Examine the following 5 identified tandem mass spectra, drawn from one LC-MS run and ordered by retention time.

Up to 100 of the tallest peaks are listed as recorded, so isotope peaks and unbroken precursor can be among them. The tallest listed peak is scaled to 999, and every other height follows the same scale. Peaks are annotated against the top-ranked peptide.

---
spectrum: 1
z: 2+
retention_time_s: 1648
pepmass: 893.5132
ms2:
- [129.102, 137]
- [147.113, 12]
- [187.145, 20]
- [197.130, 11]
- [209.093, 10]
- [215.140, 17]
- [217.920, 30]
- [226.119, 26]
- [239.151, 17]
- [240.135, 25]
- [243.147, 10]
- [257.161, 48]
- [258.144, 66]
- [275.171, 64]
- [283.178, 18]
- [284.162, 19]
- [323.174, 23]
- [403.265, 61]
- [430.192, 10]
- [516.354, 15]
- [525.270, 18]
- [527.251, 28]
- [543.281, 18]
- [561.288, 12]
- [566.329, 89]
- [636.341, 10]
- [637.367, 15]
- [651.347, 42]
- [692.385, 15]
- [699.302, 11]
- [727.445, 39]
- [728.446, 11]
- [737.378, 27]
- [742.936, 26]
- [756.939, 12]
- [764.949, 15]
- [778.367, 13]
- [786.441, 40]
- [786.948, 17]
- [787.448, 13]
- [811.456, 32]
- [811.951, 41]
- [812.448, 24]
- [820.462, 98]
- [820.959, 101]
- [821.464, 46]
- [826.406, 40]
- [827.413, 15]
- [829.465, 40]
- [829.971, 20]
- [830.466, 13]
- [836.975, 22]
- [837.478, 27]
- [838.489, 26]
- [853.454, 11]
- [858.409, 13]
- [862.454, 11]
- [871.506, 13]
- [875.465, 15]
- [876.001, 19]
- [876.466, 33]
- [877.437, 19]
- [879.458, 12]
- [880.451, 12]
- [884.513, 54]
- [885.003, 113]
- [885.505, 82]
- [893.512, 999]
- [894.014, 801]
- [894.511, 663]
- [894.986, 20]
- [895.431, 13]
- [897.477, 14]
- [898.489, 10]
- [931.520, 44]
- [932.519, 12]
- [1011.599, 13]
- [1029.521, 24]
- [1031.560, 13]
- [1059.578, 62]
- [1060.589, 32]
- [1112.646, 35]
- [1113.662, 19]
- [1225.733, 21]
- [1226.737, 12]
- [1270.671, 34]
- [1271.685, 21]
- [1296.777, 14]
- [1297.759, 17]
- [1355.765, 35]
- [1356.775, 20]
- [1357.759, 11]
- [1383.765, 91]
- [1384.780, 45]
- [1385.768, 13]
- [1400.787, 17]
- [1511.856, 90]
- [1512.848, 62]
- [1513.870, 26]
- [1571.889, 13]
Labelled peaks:
m/z 129.10: y1-H2O
m/z 147.11: y1
m/z 187.15: a2
m/z 197.13: b2-H2O
m/z 215.14: b2
m/z 226.12: internal-QP
m/z 257.16: y2-H2O
m/z 258.14: y2-NH3
m/z 275.17: y2
m/z 284.16: b3-H2O
m/z 403.27: y3
m/z 516.35: y4
m/z 543.28: b6-H2O
m/z 561.29: b6
m/z 692.39: b13 2+
m/z 727.45: y6
m/z 728.45: y6 M+1
m/z 742.94: y13 2+
m/z 786.44: y14 2+
m/z 786.95: y14 2+ M+1
m/z 787.45: y14 2+ M+2
m/z 811.46: b15-H2O 2+
m/z 811.95: b15-NH3 2+
m/z 812.45: b15-NH3 2+ M+1
m/z 820.46: b15 2+
m/z 820.96: b15 2+ M+1
m/z 821.46: b15 2+ M+2
m/z 836.98: y15 2+
m/z 837.48: y15 2+ M+1
m/z 884.51: prec-H2O 2+
m/z 885.00: prec-NH3 2+
m/z 885.51: prec-NH3 2+ M+1
m/z 893.51: prec 2+
m/z 894.01: prec 2+ M+1
m/z 894.51: prec 2+ M+2
m/z 931.52: b9
m/z 932.52: b9 M+1
m/z 1011.60: y8
m/z 1059.58: b10
m/z 1060.59: b10 M+1
m/z 1112.65: y9
m/z 1225.73: y10
m/z 1226.74: y10 M+1
m/z 1270.67: b12
m/z 1271.69: b12 M+1
m/z 1296.78: y11
m/z 1355.77: a13
m/z 1356.78: a13 M+1
m/z 1383.77: b13
m/z 1384.78: b13 M+1
m/z 1511.86: b14
m/z 1512.85: b14 M+1
m/z 1571.89: y14
Proposed peptides:
  LTSTSAITRQPNIKQK	99%
Intensity explained: 83%
Observed mass: 1785.012 Da

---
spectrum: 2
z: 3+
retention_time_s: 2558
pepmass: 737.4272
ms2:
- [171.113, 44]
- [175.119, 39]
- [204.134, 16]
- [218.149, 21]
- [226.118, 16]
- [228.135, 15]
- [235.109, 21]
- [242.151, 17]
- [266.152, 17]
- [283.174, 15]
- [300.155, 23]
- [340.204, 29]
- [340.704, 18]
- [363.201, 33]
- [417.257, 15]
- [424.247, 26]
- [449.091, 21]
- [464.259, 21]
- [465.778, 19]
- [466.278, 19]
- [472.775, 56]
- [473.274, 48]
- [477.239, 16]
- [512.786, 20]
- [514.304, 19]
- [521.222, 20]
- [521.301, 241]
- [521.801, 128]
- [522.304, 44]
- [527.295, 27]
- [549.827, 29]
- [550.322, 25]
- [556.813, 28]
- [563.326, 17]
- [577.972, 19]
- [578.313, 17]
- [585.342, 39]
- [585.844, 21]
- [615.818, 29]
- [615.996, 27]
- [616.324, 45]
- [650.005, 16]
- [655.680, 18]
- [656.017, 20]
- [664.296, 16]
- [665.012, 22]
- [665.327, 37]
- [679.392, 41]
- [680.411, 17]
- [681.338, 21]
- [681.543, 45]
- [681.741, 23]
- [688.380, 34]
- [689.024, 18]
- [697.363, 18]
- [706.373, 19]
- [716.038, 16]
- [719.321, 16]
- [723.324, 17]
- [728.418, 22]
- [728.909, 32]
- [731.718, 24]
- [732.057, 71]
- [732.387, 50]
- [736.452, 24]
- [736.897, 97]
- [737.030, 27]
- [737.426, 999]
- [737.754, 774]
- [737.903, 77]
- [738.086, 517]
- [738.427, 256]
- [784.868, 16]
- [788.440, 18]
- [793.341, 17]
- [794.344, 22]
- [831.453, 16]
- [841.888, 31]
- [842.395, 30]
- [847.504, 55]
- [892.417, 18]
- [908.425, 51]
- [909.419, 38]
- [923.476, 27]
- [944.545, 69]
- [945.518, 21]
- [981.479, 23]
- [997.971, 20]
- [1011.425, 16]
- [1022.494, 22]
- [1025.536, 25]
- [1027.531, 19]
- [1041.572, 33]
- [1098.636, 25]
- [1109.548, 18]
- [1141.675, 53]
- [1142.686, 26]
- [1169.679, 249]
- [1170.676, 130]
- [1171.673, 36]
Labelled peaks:
m/z 175.12: y1
m/z 226.12: internal-GPA
m/z 228.14: internal-AVG
m/z 242.15: b3
m/z 266.15: internal-PPA
m/z 340.20: y6 2+
m/z 340.70: y6 2+ M+1
m/z 363.20: internal-PPPA
m/z 417.26: b9 2+
m/z 424.25: y8 2+
m/z 464.26: y9-NH3 2+
m/z 465.78: b10 2+
m/z 466.28: b10 2+ M+1
m/z 472.78: y9 2+
m/z 473.27: y9 2+ M+1
m/z 512.79: y10-NH3 2+
m/z 514.30: b11 2+
m/z 521.30: y10 2+
m/z 521.80: y10 2+ M+1
m/z 522.30: y10 2+ M+2
m/z 549.83: b12 2+
m/z 556.81: y11 2+
m/z 585.34: b13 2+
m/z 585.84: b13 2+ M+1
m/z 679.39: y6
m/z 737.43: prec 3+
m/z 737.75: prec 3+ M+1
m/z 738.09: prec 3+ M+2
m/z 738.43: prec 3+ M+3
m/z 847.50: y8
m/z 944.55: y9
m/z 1098.64: b12
m/z 1169.68: b13
m/z 1170.68: b13 M+1
m/z 1171.67: b13 M+2
Proposed peptides:
  AAVGPARLPPPAAPPPAPPPGRR	90%
Intensity explained: 70%
Observed mass: 2209.260 Da

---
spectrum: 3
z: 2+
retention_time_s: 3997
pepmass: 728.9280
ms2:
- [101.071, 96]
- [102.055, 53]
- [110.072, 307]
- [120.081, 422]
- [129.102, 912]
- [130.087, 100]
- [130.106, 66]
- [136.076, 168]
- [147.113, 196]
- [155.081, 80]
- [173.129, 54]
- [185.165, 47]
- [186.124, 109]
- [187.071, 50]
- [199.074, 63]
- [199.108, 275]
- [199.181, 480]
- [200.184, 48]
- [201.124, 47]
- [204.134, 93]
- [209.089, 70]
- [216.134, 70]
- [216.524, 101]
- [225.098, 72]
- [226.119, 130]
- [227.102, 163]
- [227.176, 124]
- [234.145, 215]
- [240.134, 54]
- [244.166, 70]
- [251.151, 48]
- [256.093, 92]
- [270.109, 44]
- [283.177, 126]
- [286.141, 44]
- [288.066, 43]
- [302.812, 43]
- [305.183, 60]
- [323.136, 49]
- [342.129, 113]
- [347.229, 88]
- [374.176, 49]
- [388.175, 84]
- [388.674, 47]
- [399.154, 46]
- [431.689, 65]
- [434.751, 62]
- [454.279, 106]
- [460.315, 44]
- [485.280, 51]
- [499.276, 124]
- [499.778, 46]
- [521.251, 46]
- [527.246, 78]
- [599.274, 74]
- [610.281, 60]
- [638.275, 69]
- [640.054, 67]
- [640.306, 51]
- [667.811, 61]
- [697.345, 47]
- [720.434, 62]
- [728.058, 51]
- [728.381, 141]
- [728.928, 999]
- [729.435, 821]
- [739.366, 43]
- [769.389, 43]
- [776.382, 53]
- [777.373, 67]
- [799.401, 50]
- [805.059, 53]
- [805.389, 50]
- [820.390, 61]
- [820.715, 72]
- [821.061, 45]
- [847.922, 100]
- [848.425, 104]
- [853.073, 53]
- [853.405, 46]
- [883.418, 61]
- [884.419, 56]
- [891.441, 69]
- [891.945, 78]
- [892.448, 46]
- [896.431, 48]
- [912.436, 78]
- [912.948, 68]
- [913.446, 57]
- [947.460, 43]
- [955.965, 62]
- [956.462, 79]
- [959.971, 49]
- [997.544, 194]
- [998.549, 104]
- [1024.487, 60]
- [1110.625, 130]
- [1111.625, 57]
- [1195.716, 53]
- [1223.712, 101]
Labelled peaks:
m/z 101.07: immonium Q
m/z 102.06: immonium E
m/z 129.10: y1-H2O
m/z 130.09: y1-NH3
m/z 130.11: y1-H2O M+1
m/z 147.11: y1
m/z 216.13: y2-H2O
m/z 234.15: y2
m/z 240.13: b3-H2O
m/z 347.23: y3
m/z 434.75: b9 2+
m/z 460.32: y4
m/z 485.28: b5
m/z 499.28: b10 2+
m/z 499.78: b10 2+ M+1
m/z 728.93: prec 2+
m/z 729.44: prec 2+ M+1
m/z 997.54: b10
m/z 998.55: b10 M+1
m/z 1110.63: b11
m/z 1111.63: b11 M+1
m/z 1195.72: a12
m/z 1223.71: b12
Proposed peptides:
  GSLARAALQELLSK	90%
Intensity explained: 42%
Observed mass: 1455.841 Da

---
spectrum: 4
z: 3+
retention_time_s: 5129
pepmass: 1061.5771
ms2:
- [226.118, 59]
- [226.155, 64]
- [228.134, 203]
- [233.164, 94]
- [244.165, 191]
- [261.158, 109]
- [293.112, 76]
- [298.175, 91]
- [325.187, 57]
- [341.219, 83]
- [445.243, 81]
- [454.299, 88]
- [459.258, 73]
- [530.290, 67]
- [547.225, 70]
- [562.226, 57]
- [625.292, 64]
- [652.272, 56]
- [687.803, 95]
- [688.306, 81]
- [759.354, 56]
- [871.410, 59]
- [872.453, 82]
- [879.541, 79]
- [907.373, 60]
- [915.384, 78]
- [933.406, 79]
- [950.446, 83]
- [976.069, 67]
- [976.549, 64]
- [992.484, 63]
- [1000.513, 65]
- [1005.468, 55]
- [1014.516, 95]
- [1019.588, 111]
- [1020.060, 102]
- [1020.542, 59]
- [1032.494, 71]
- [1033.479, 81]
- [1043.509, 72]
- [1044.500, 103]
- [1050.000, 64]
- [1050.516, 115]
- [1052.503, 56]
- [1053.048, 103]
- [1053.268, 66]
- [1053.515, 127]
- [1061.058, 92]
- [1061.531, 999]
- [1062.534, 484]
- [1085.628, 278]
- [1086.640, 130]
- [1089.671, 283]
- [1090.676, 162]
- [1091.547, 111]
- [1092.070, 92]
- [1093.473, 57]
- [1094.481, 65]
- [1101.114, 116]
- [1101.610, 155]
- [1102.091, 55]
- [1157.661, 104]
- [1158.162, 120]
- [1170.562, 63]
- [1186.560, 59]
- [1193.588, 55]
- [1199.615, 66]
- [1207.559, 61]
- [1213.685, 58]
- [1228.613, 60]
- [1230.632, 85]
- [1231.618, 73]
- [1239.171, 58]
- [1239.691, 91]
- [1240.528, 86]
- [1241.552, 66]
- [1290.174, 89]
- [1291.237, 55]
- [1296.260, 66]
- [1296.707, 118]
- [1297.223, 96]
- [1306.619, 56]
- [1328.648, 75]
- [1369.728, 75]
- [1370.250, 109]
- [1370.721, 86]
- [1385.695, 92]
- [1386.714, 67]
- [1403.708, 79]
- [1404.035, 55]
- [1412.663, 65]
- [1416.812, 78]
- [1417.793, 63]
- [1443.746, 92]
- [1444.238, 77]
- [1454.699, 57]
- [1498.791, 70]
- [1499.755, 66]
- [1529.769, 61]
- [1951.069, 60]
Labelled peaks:
m/z 298.18: b3
m/z 445.24: b4
m/z 976.07: y18 2+
m/z 1019.59: y19 2+
m/z 1085.63: y10
m/z 1086.64: y10 M+1
m/z 1101.11: y20 2+
m/z 1101.61: y20 2+ M+1
m/z 1157.66: y21 2+
m/z 1158.16: y21 2+ M+1
m/z 1239.17: y22 2+
m/z 1369.73: y24 2+
Proposed peptides:
  SPIFFNYLYSPVEVEALKPNVNVSSLKK	90%
Intensity explained: 14%
Observed mass: 3181.709 Da

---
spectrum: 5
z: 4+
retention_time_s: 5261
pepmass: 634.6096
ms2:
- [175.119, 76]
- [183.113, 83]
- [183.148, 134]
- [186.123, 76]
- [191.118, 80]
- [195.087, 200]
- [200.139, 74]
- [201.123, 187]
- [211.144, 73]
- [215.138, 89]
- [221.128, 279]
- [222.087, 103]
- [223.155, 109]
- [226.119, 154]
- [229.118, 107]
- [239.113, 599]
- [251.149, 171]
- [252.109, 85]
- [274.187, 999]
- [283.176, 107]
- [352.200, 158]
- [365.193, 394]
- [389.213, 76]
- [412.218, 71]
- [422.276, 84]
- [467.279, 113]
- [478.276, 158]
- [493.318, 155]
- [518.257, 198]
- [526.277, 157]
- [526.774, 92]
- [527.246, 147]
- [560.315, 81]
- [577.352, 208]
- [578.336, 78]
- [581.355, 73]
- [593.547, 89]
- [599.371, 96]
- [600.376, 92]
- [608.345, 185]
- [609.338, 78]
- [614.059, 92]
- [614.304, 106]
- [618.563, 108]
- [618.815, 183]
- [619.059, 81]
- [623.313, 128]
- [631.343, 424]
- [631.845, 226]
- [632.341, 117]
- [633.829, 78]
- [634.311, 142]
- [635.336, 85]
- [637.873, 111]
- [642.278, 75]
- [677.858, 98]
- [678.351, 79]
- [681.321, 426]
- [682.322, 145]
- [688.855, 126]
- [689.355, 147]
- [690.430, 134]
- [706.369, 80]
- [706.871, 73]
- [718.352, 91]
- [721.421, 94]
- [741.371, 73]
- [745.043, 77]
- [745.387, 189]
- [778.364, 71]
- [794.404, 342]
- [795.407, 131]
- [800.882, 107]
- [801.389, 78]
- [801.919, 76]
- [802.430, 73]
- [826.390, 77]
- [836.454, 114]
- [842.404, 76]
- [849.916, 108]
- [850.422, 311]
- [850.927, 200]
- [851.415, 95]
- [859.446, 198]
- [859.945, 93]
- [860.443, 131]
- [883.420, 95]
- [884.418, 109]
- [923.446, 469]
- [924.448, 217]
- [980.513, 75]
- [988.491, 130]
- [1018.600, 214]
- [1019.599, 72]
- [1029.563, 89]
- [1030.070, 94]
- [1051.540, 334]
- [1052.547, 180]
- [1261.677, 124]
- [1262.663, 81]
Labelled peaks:
m/z 175.12: y1
m/z 183.15: internal-PI-CO
m/z 200.14: a2
m/z 201.12: internal-DL-CO
m/z 211.14: internal-PI
m/z 223.16: internal-HI-CO
m/z 229.12: internal-DL
m/z 251.15: internal-HI
m/z 252.11: internal-NH
m/z 274.19: y2
m/z 365.19: b3
m/z 389.21: y3
m/z 467.28: b8 2+
m/z 478.28: b4
m/z 518.26: y4
m/z 526.28: y8 2+
m/z 560.32: b5-NH3
m/z 631.34: y10 2+
m/z 631.85: y10 2+ M+1
m/z 632.34: y10 2+ M+2
m/z 637.87: b11 2+
m/z 681.32: y5
m/z 682.32: y5 M+1
m/z 688.86: y11 2+
m/z 689.36: y11 2+ M+1
m/z 690.43: b6
m/z 794.40: y6
m/z 795.41: y6 M+1
m/z 859.45: y14 2+
m/z 859.95: y14 2+ M+1
m/z 860.44: y14 2+ M+2
m/z 923.45: y7
m/z 924.45: y7 M+1
m/z 1051.54: y8
m/z 1052.55: y8 M+1
m/z 1261.68: y10
Proposed peptides:
  INHIVLKDLLDPIKELYEDVR	99%
Intensity explained: 49%
Observed mass: 2534.409 Da

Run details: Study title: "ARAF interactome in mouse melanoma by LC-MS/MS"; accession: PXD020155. The sample originates from Mus musculus. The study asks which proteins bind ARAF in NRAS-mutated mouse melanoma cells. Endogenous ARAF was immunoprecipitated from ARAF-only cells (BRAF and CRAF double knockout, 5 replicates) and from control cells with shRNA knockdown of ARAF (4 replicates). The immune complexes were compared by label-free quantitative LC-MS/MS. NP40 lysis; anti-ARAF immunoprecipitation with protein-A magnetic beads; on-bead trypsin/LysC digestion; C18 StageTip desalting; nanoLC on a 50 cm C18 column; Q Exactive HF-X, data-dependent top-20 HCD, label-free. Experimental condition: strain: NRAS-mutated mouse melanoma cells; material: cultured melanoma cells; medium: HAM F-12 with 10% fetal bovine serum; extract: anti-ARAF immunoprecipitation, on-bead tryptic digest. The protease used was trypsin. Which instrument and fragmentation? Q Exactive HF-X and HCD.